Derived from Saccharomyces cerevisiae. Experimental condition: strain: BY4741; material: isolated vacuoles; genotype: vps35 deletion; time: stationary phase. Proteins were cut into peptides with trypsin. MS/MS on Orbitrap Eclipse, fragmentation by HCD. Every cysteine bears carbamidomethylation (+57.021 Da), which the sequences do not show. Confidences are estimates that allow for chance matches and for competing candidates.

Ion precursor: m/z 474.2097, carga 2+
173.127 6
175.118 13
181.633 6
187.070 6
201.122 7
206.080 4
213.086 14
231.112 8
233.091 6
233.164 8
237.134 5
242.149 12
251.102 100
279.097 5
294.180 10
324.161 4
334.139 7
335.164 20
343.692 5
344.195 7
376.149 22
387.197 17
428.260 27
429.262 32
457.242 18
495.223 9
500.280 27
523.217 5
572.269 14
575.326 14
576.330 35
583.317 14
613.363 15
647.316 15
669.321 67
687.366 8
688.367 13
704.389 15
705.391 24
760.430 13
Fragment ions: a2 (251.102) | b2 (279.097) | y2 (294.180) | y5(2+) (335.164) | b3 (376.149) | y3 (457.242) | int PDYF (523.217) | y4 (572.269) | y5 (669.321)
Peptide: DYPDYFK
ID confidence: 0.90
Precursor error: -2.5 ppm | Explained intensity: 39% | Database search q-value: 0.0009 | Protein match: Nuclear protein STH1/NPS1 (STH1, P32597) | Species: Saccharomyces cerevisiae | Measured neutral mass: 946.405 Da